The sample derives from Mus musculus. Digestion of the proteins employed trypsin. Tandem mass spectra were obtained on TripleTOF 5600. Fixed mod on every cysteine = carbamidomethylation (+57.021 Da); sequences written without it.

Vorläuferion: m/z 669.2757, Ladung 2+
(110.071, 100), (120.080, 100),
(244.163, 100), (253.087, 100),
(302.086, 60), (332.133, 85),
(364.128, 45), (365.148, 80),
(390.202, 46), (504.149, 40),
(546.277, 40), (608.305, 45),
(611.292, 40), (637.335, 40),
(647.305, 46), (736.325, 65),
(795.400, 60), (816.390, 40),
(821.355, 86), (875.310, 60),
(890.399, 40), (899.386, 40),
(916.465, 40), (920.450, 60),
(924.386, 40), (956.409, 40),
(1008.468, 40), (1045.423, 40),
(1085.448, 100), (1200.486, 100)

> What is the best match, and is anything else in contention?
HDEGYCICQR
ID confidence: confident, 99%

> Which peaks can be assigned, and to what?
H immonium	110.071
b3-H2O	364.128
y5	736.325
y6	899.386
y7	956.409
y8	1085.448
y9	1200.486

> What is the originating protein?
Adam6 protein (Adam6a, Q32NZ3), residues 358 to 367.

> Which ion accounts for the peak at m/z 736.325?
It is y5 at m/z 736.325: the last 5 residues (CICQR), charge 1+.

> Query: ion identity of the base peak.
Identity of m/z 110.071: H immonium - the immonium ion of histidine.

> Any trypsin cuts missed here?
Zero.